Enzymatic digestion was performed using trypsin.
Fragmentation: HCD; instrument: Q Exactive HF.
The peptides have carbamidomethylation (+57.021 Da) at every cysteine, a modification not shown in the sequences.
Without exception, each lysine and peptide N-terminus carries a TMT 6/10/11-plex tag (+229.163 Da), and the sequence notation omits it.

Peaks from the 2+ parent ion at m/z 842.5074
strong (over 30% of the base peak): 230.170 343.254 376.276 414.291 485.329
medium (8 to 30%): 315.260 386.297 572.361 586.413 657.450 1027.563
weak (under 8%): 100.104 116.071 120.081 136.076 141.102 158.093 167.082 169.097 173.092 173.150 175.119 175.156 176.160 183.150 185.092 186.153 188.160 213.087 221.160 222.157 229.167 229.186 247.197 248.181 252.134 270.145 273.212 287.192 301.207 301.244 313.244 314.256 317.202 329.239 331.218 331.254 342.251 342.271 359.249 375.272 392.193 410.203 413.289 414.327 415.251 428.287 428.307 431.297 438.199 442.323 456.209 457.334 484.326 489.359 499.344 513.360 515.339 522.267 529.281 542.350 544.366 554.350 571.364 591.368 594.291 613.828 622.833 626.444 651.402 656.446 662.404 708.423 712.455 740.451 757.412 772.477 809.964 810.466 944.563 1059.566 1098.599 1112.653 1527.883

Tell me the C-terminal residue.
Lysine [K].

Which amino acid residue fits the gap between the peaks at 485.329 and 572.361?
The separation is 87.032, consistent with serine (S) at residue mass 87.032.

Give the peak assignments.
y1 376.276
y2 489.359
y3 586.413
y4 657.450
y5 772.477
y7 944.563
y9 1112.653
b1 343.254
b2 414.291
b3 485.329
b4 572.361
b6 740.451
b9 1027.563
b10 1098.599
y1-NH3 359.249
b4-H2O 554.350
b5-H2O 651.402
a1 315.260
a2 386.297
a3 457.334
a4 544.366
a6 712.455
int PA-CO 141.102
int SP-H2O 167.082
int PA 169.097
int AT 173.092
int SP 185.092
int PAT-H2O 252.134
int PAT 270.145
int PATAD 456.209
tag ion 230.170

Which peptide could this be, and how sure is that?
LAASPATADAPIK
Confidence: 99%
Likely co-fragmented peptide: AIVLPGNEAGGTK/2 at m/z 843.01, with b3 513.360, y4 591.368, b4 626.444, y5 662.404, y9 1059.566